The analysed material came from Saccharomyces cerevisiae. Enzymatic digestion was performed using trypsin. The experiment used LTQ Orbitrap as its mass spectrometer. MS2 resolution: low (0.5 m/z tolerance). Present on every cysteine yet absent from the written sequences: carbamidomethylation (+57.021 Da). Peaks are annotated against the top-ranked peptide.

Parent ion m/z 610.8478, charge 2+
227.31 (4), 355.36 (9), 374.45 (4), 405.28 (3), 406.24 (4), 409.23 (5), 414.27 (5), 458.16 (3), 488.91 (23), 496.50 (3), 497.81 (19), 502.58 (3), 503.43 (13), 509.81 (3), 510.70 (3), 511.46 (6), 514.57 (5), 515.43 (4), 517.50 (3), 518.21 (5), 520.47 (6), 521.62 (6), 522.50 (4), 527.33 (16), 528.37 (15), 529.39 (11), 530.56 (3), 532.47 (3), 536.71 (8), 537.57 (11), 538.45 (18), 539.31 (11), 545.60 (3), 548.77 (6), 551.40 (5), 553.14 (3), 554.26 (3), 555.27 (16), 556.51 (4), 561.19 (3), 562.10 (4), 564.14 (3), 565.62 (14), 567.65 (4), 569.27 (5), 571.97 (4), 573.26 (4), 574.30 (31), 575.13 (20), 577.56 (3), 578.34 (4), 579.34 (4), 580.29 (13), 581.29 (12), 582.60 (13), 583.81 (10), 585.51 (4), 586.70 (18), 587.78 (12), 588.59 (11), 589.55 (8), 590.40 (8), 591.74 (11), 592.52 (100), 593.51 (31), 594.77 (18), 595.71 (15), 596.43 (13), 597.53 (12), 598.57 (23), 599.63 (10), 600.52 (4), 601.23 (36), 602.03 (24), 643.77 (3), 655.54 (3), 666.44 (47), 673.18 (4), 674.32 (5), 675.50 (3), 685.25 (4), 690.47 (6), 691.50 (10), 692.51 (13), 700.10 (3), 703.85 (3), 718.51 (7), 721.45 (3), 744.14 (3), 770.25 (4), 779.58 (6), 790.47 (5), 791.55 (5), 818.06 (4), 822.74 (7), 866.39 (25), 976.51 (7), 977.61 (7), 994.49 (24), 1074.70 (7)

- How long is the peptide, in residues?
  A total of 10 residues.

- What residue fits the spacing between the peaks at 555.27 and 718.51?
  With a residue mass of 163.06, tyrosine (Y) matches the gap of 163.24.

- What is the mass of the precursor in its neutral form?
  With 1.00728 as the proton mass, (m/z − 1.00728) × 2 = 1219.681 Da.

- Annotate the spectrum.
  y4 (503.43) | y5 (666.44) | y7 (866.39) | y8 (994.49) | y8^2 (497.81) | b3 (355.36) | b5 (555.27) | b6 (718.51) | b9 (1074.70) | y8-H2O (976.51) | a4 (414.27)

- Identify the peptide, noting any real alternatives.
  IIQSLYENLK - 0.99

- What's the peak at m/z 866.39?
  You are looking at y7 at m/z 866.39, which corresponds to the last 7 residues (SLYENLK), charge 1+.

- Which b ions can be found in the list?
  b3, b5, b6 and b9.